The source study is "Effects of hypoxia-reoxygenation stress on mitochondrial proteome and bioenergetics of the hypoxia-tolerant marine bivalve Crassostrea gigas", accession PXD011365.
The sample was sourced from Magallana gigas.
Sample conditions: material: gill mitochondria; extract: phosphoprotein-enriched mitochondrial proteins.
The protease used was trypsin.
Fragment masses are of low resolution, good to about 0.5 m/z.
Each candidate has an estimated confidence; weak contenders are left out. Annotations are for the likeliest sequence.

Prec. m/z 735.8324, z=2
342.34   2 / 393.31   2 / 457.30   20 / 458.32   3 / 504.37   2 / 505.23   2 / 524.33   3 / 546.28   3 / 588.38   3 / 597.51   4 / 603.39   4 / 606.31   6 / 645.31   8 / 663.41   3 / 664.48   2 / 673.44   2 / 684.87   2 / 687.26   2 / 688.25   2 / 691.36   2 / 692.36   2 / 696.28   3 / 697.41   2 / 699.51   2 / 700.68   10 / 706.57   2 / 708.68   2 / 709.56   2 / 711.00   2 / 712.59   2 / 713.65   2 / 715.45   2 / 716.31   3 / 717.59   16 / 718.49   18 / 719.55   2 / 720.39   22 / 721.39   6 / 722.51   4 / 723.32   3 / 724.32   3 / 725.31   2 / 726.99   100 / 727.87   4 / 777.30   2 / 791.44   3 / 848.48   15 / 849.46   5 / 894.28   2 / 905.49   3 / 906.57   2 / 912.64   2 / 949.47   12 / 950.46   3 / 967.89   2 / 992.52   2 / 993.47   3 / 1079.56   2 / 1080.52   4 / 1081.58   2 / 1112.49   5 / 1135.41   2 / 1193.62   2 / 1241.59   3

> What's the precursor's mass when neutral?
It comes to 1469.650 Da, via (m/z − 1.00728) × 2.

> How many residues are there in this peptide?
The peptide is 13 residues long.

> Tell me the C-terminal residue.
Lysine, symbol K.

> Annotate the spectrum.
- b4-NH3, 505.23
- y4, 524.33
- y6, 720.39
- y6 13C, 721.39
- p-H2O++, 726.99
- y7, 791.44
- y8, 848.48
- y8 13C, 849.46
- y9, 949.47
- y9 13C, 950.46
- y10, 1112.49
- y11, 1241.59

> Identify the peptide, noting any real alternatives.
QTEYTGAPVMMDK - 0.99

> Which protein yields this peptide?
Signal peptide, CUB and EGF-like domain-containing protein 1 (CGI_10004590, K1PHT2), residues 1280 to 1292.

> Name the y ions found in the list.
y4, y6, y7, y8, y9, y10 and y11.

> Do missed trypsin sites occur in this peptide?
None were missed.

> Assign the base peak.
The ion observed at m/z 726.99 is p-H2O++. It represents the whole peptide after loss of water.